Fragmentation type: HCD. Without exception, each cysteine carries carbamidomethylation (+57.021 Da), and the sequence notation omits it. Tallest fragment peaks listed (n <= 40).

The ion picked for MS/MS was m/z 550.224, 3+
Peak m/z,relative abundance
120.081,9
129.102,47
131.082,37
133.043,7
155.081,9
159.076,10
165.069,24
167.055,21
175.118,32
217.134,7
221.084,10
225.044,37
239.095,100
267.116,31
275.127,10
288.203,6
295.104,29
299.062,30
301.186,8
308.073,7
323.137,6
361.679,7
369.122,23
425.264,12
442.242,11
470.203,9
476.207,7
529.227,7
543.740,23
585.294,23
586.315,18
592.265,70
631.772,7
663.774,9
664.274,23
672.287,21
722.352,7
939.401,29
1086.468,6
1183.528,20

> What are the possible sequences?
1. SAM[+15.9949]CPFGCHCHLR [99%]

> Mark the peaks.
y1 (175.118), y2 (288.203), y3 (425.264), y4 (585.294), y5 (722.352), y5 2+ (361.679), y7 (939.401), y7 2+ (470.203), y8 (1086.468), y8 2+ (543.740), y9 (1183.528), y9 2+ (592.265), y10 2+ (672.287), b2 (159.076), y10-NH3 2+ (663.774), a2 (131.082), int. M[+15.9949]C (308.073), immonium F (120.081), immonium C(cam) (133.043)

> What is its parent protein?
Biglycan (BGN, P21810), residues 60 to 72.